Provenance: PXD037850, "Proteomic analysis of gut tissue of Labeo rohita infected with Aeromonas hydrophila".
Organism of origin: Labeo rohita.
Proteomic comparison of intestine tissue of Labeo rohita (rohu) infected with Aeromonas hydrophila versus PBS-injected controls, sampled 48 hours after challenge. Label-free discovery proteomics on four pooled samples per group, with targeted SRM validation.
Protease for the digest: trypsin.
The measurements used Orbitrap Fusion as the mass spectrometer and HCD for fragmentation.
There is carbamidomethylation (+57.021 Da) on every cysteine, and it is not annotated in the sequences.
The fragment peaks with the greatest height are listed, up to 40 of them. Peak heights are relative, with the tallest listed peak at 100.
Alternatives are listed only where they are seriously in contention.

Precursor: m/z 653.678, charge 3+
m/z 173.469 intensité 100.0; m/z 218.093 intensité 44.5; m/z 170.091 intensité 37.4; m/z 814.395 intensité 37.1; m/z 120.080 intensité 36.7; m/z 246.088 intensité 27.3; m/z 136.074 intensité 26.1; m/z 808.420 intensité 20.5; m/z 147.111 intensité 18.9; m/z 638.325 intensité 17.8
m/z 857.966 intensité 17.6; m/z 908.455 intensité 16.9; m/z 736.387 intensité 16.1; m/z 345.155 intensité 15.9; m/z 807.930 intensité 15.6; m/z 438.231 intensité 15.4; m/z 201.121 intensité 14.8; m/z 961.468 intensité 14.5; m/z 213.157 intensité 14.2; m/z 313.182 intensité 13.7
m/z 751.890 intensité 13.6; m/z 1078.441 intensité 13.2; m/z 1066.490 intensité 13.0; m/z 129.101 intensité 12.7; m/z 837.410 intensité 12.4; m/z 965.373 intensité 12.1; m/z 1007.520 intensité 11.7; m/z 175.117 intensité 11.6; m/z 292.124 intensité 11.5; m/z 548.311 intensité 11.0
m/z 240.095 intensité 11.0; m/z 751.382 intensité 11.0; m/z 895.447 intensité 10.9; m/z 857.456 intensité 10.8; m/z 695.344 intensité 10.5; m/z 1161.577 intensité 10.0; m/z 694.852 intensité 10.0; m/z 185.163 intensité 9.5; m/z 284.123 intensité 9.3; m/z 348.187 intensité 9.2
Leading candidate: NMVLLINHEAWTVYQK
Estimated probability: 90%
PTMs: none
Elemental formula: C90H139N23O24S
Monoisotopic mass: 1958.0084 Da
Cleavages seen: 7 of 15
From protein: MABP domain-containing protein (ROHU_029279, A0A498M030)
Taxon: Labeo rohita
Order taken from the database: N1-M2, I6-E9, A10-V13, Y14-Q15
Peak assignments:
m/z 173.469 intensité 100.0 unassigned; m/z 218.093 intensité 44.5 a2; m/z 170.091 intensité 37.4 unassigned; m/z 814.395 intensité 37.1 unassigned; m/z 120.080 intensité 36.7 unassigned; m/z 246.088 intensité 27.3 b2; m/z 136.074 intensité 26.1 imm. Y; m/z 808.420 intensité 20.5 unassigned; m/z 147.111 intensité 18.9 y1; m/z 638.325 intensité 17.8 unassigned
m/z 857.966 intensité 17.6 unassigned; m/z 908.455 intensité 16.9 unassigned; m/z 736.387 intensité 16.1 unassigned; m/z 345.155 intensité 15.9 b3; m/z 807.930 intensité 15.6 y13²⁺; m/z 438.231 intensité 15.4 y3; m/z 201.121 intensité 14.8 unassigned; m/z 961.468 intensité 14.5 unassigned; m/z 213.157 intensité 14.2 unassigned; m/z 313.182 intensité 13.7 unassigned
m/z 751.890 intensité 13.6 y12²⁺ isotope; m/z 1078.441 intensité 13.2 unassigned; m/z 1066.490 intensité 13.0 unassigned; m/z 129.101 intensité 12.7 y1-H2O; m/z 837.410 intensité 12.4 unassigned; m/z 965.373 intensité 12.1 unassigned; m/z 1007.520 intensité 11.7 unassigned; m/z 175.117 intensité 11.6 unassigned; m/z 292.124 intensité 11.5 unassigned; m/z 548.311 intensité 11.0 unassigned
m/z 240.095 intensité 11.0 unassigned; m/z 751.382 intensité 11.0 y12²⁺; m/z 895.447 intensité 10.9 y7; m/z 857.456 intensité 10.8 y14²⁺; m/z 695.344 intensité 10.5 unassigned; m/z 1161.577 intensité 10.0 unassigned; m/z 694.852 intensité 10.0 y11²⁺; m/z 185.163 intensité 9.5 unassigned; m/z 284.123 intensité 9.3 unassigned; m/z 348.187 intensité 9.2 unassigned